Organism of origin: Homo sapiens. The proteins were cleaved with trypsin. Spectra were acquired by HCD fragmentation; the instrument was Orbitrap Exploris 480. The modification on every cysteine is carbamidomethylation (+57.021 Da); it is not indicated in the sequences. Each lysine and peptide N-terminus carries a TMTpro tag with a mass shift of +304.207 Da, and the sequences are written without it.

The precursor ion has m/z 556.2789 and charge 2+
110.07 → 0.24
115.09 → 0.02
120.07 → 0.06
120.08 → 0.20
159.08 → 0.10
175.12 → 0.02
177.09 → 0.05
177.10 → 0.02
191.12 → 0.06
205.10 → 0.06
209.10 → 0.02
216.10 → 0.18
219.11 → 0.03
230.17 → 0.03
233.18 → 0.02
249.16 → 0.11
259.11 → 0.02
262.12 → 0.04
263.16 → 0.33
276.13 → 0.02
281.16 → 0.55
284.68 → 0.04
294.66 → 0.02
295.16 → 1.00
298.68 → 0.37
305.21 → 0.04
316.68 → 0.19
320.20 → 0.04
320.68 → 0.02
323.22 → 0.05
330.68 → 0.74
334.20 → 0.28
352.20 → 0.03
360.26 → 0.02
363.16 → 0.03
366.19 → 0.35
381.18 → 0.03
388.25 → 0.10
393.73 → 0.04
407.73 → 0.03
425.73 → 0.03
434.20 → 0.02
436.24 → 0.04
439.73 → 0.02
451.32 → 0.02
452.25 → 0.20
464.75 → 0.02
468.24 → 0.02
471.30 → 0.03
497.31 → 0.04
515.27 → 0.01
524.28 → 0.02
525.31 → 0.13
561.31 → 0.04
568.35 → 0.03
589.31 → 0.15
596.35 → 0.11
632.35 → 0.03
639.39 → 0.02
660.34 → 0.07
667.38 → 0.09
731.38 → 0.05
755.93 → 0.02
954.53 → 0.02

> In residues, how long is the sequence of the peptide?
It has 8 residues.

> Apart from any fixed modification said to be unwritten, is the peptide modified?
Yes. To be listed: oxidation on M1.

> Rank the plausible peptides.
M(+15.99)HAAFGGT, probability 0.99

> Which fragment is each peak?
120.07 is y(1) | 177.09 is y(2) | 381.18 is y(4) | 452.25 is b(1) | 589.31 is b(2) | 660.34 is b(3) | 731.38 is b(4) | 366.19 is b(4)^2+ | 439.73 is b(5)^2+ | 468.24 is b(6)^2+ | 159.08 is y(2)-H2O | 216.10 is y(3)-H2O | 363.16 is y(4)-H2O | 434.20 is y(5)-H2O | 525.31 is b(2)-CH4SO | 596.35 is b(3)-CH4SO | 667.38 is b(4)-CH4SO | 561.31 is a(2) | 632.35 is a(3) | 524.28 is precursor-CH4SO^2+ | 262.12 is int FGG | 276.13 is int AFG | 110.07 is Imm-H | 120.08 is Imm-F | 305.21 is whole tag

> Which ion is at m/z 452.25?
That's b(1) at m/z 452.25, in other words the first residue (M), charge 1+.